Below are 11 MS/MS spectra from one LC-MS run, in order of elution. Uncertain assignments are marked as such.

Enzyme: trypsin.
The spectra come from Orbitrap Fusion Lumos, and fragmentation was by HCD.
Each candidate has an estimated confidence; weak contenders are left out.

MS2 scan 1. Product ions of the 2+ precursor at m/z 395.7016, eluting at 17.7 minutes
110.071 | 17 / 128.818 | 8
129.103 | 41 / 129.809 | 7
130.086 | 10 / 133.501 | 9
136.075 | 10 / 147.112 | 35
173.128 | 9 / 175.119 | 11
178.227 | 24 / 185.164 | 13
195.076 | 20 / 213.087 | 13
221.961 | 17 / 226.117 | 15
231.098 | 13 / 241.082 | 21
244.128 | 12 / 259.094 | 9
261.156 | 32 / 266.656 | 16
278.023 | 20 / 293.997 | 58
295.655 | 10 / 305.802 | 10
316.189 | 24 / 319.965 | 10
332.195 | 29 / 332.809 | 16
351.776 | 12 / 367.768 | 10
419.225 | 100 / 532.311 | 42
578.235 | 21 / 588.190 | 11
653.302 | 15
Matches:
1. EELSANK 98%
Modified residues: none
Ion assignments:
  129.103 y1-H2O
  130.086 y1-NH3
  147.112 y1
  231.098 a2
  241.082 b2-H2O
  244.128 y2-NH3
  259.094 b2
  261.156 y2
  266.656 y5 2+
  332.195 y3
  419.225 y4
  532.311 y5

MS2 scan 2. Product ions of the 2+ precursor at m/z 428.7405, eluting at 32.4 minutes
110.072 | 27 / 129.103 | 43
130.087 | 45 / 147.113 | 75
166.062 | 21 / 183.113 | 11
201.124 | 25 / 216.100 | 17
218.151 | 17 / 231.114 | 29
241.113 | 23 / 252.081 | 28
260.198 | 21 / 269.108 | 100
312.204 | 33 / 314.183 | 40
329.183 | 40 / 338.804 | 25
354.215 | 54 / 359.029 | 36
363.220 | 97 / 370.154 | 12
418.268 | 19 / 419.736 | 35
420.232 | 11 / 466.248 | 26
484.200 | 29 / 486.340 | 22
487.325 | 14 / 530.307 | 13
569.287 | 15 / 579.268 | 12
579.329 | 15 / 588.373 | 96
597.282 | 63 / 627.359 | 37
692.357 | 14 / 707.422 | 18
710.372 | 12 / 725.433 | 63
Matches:
1. MHTNLLK 99%
Modified residues: none
Ion assignments:
  110.072 imm(H)
  129.103 y1-H2O
  130.087 y1-NH3
  147.113 y1
  216.100 internal-TN
  241.113 a2
  260.198 y2
  269.108 b2
  329.183 internal-TNL
  354.215 y6-H2O 2+
  363.220 y6 2+
  370.154 b3
  419.736 precursor-H2O 2+
  420.232 precursor-NH3 2+
  484.200 b4
  487.325 y4
  569.287 a5
  579.268 b5-H2O
  588.373 y5
  597.282 b5
  692.357 b6-H2O
  707.422 y6-H2O
  710.372 b6
  725.433 y6

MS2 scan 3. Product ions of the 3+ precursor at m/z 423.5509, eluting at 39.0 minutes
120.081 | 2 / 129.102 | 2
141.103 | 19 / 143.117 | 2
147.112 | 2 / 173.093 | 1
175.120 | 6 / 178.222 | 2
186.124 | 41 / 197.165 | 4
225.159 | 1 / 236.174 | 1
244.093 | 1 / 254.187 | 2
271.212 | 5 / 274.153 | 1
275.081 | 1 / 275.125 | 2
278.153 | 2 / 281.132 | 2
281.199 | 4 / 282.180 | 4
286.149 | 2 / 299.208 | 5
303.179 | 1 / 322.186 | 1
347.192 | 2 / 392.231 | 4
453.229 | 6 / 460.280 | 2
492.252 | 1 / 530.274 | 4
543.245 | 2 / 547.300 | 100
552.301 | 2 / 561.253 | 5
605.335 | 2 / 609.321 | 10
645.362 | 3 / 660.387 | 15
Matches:
1. HHATNVGVMFR 90%
Modified residues: none
Ion assignments:
  120.081 imm(F)
  175.120 y1
  275.125 b2
  281.132 b5 2+
  322.186 y2
  453.229 y3
  543.245 b5-H2O
  552.301 y4
  561.253 b5
  609.321 y5

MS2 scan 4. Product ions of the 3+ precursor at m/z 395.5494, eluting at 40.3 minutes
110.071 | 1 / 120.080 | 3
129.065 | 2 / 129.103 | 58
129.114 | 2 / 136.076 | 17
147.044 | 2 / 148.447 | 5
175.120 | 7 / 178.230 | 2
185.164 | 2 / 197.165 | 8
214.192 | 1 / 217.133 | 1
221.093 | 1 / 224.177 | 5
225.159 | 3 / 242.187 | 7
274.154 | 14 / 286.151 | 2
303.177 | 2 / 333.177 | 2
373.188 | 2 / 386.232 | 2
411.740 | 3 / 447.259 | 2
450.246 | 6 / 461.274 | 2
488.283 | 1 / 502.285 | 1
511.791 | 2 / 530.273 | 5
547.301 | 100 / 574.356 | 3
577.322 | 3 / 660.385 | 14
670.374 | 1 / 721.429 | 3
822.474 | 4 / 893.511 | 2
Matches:
1. YGAATFIKGEK 90%
Modified residues: none
Ion assignments:
  120.080 imm(F)
  129.103 y1-H2O
  136.076 imm(Y)
  221.093 b2
  333.177 y3
  411.740 y7 2+
  447.259 y8 2+
  461.274 y4
  502.285 y10-H2O 2+
  574.356 y5
  721.429 y6
  822.474 y7
  893.511 y8

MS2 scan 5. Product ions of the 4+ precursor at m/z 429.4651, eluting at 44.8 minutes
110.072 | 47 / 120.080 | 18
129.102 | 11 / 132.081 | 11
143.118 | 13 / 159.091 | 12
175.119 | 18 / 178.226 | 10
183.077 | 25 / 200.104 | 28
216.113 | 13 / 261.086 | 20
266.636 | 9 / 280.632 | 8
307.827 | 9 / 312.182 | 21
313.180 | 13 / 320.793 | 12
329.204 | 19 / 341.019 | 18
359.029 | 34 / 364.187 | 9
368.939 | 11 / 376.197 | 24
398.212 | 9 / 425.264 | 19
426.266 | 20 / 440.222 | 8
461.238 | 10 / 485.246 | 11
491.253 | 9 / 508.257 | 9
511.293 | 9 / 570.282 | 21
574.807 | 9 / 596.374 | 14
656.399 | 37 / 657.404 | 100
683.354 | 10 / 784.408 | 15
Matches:
1. GWHWVGAHTLGHNSR 99%
Modified residues: none
Ion assignments:
  110.072 imm(H)
  159.091 imm(W)
  175.119 y1
  216.113 a2
  307.827 y8 3+
  376.197 y3
  461.238 y8 2+
  491.253 y13 3+
  570.282 y5
  574.807 y11 2+
  683.354 y6
  784.408 y7

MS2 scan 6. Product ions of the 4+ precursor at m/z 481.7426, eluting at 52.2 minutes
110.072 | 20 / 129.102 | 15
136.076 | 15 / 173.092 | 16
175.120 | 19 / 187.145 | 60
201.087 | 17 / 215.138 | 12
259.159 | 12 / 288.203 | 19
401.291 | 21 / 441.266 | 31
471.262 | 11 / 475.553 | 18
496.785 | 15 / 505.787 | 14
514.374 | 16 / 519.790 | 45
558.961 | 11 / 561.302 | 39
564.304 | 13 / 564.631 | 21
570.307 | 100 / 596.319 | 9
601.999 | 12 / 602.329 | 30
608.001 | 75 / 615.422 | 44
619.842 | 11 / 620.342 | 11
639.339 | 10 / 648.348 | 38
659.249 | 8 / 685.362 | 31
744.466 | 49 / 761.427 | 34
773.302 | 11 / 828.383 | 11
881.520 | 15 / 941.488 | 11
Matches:
1. C(+57.02)TSFYNLPTEHASLRK 90%
Modified residues: carbamidomethylation on C1
Ion assignments:
  110.072 imm(H)
  129.102 y1-H2O
  136.076 imm(Y)
  471.262 y8 2+
  519.790 y9 2+
  659.249 b5
  773.302 b6
Likely also present: TLREQGVEEHETLLLR, charge 4, m/z 481.51; its peaks: y1 175.120, b2 215.138, y2 288.203, y4 514.374, y5 615.422, b6 685.362, y6 744.466, y7 881.520

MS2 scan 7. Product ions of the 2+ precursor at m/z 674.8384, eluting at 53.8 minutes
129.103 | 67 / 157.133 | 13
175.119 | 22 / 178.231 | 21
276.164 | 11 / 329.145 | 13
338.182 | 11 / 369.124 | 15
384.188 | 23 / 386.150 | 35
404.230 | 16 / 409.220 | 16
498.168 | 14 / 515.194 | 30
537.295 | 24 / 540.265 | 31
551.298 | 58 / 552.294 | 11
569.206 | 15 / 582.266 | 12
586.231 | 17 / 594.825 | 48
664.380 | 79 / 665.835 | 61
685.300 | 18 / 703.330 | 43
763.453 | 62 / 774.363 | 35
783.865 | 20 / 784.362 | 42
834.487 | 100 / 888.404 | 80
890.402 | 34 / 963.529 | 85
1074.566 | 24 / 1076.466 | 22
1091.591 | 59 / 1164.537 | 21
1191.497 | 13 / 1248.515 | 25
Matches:
1. C(+57.02)PQEAVIFQTR 99%
Modified residues: carbamidomethylation on C1
Ion assignments:
  175.119 y1
  329.145 internal-QEA
  369.124 b3-NH3
  386.150 b3
  404.230 y3
  498.168 b4-NH3
  515.194 b4
  537.295 y9-H2O 2+
  551.298 y4
  569.206 b5-NH3
  586.231 b5
  594.825 y10 2+
  664.380 y5
  665.835 precursor-H2O 2+
  685.300 b6
  763.453 y6
  834.487 y7
  963.529 y8
  1074.566 y9-NH3
  1091.591 y9

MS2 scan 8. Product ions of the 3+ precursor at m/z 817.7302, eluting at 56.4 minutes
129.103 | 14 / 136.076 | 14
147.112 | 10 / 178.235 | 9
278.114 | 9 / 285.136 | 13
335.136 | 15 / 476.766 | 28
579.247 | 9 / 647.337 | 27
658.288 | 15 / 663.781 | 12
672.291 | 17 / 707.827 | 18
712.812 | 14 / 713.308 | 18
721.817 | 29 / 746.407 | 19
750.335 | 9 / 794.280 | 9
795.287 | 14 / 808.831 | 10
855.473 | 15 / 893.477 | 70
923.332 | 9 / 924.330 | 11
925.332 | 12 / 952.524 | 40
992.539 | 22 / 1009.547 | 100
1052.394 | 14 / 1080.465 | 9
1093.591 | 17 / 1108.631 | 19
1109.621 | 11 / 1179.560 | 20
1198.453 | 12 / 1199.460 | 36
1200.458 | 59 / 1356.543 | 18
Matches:
1. HFEDGKDVNDWVGPPNNNGVIK 90%
Modified residues: none
Ion assignments:
  129.103 y1-H2O
  147.112 y1
  285.136 b2
  476.766 y9 2+
  579.247 b10 2+
  663.781 b11-NH3 2+
  672.291 b11 2+
  712.812 b12-H2O 2+
  713.308 b12-NH3 2+
  721.817 b12 2+
  750.335 b13 2+
  855.473 y8
  952.524 y9
  1009.547 y10
Likely also present: LKENDENC(+57.02)GPTTTVFVGNISEK, charge 3, m/z 818.06; its peaks: y6 647.337, y7 746.407, y8 893.477, y9 992.539, y10 1093.591

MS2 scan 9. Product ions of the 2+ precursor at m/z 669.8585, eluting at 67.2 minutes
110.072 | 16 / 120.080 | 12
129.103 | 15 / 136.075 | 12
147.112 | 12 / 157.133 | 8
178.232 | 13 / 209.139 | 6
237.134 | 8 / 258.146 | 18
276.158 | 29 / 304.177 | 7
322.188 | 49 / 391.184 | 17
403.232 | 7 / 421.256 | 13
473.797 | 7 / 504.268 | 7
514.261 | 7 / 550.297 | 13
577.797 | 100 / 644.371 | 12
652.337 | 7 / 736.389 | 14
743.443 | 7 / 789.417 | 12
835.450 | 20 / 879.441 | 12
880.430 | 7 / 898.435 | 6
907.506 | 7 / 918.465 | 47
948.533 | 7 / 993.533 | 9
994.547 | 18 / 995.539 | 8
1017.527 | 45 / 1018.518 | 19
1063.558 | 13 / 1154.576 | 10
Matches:
1. ALHVEWVIDEK 99%
Modified residues: none
Ion assignments:
  110.072 imm(H)
  129.103 y1-H2O
  147.112 y1
  157.133 a2
  209.139 internal-HV-CO
  237.134 internal-HV
  258.146 y2-H2O
  276.158 y2
  304.177 b3-H2O
  322.188 b3
  391.184 y3
  421.256 b4
  504.268 y4
  550.297 b5
  577.797 y9 2+
  736.389 b6
  789.417 y6
  835.450 b7
  918.465 y7
  948.533 b8
  1017.527 y8
  1063.558 b9
  1154.576 y9
Likely also present: EALGPSSQQISYVIQAQGK, charge 3, m/z 668.69; its peaks: y4 403.232, y6 644.371, y7 743.443, b9 898.435, y9 993.533

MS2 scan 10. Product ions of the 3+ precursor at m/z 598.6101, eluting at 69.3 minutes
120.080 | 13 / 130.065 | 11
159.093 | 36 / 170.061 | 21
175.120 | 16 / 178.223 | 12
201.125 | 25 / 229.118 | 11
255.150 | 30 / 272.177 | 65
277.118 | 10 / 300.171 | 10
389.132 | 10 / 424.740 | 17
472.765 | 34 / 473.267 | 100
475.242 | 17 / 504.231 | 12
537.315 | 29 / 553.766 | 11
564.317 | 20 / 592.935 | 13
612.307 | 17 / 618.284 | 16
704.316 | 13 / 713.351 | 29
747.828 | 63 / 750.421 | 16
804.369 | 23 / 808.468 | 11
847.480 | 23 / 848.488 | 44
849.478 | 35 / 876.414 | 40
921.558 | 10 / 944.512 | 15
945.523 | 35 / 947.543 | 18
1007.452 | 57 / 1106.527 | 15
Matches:
1. WLSGDEVMYTHWNR 99%
Modified residues: none
Ion assignments:
  159.093 imm(W)
  175.120 y1
  201.125 internal-LS
  229.118 internal-EV
  272.177 a2
  300.171 b2
  389.132 internal-SGDE
  475.242 y3
  504.231 y7 2+
  553.766 y8 2+
  592.935 precursor-NH3 3+
  612.307 y4
  618.284 y9 2+
  704.316 y11 2+
  713.351 y5
  747.828 y12 2+
  804.369 y13 2+
  876.414 y6
  1007.452 y7
  1106.527 y8

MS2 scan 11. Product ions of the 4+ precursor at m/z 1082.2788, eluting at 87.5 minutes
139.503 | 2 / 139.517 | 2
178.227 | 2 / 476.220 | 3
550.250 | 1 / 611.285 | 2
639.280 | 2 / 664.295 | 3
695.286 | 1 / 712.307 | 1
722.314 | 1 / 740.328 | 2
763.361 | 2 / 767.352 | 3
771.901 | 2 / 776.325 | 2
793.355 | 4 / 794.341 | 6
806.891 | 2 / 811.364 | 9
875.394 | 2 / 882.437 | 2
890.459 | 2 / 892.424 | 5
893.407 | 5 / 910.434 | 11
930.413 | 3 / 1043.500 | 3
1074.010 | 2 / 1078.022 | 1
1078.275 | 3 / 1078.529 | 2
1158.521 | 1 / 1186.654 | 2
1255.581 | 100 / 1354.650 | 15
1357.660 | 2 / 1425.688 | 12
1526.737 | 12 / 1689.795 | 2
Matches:
1. GMSAQTHGLLGQFFHPFDFQVSDVHPGSDPTKPDATMVVK 60%
2. other 40%
Ion assignments:
  695.286 b7-H2O
  771.901 y15 2+
  806.891 b15 2+
  1078.022 precursor-NH3 4+
  1078.275 precursor-NH3 4+ 13C
  1078.529 precursor-NH3 4+ 13C2
  1186.654 y11
  1357.660 y25 2+
Likely also present: VFNDYTAVPDLYFENAMR, charge 2, m/z 1083.01; its peaks: b5 639.280, b6 740.328, y6 767.352, b7 811.364, b8 910.434, y7 930.413, y8 1043.500, y9 1158.521, y10 1255.581, y11 1354.650, y12 1425.688, y13 1526.737, y14 1689.795